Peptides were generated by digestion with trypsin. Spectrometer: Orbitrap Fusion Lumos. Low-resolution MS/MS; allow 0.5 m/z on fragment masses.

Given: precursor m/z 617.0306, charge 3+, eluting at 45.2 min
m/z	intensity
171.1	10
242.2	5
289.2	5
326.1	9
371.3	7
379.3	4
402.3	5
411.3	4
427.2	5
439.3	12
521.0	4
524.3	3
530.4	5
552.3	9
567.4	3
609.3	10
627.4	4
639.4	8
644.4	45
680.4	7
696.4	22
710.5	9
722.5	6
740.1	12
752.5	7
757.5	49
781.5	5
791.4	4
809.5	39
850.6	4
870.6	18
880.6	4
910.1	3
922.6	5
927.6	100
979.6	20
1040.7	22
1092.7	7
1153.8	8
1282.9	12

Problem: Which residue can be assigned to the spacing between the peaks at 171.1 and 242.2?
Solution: Delta = 71.1; match: alanine (A) (residue mass 71.0).

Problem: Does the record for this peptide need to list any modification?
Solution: No, none to report.

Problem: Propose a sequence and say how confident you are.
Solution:
1. AVAEPVELLGLINQLAAK	very high

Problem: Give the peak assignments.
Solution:
289.2	y3
402.3	y4
530.4	y5
644.4	y6
757.5	y7
379.3	y7++
870.6	y8
927.6	y9
1040.7	y10
521.0	y10++
1153.8	y11
1282.9	y12
740.1	y14++
171.1	b2
242.2	b3
371.3	b4
567.4	b6
696.4	b7
809.5	b8
922.6	b9
979.6	b10
1092.7	b11
627.4	y6-NH3
880.6	y17-H2O++
791.4	b8-H2O

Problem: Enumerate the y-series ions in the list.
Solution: y3, y4, y5, y6, y7, y8, y9, y10, y11, y12 and y14.

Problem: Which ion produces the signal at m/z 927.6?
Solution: The identity of the m/z 927.6 peak is y9: the last 9 residues (GLINQLAAK), charge 1+.

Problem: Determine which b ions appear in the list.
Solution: b2, b3, b4, b6, b7, b8, b9, b10 and b11.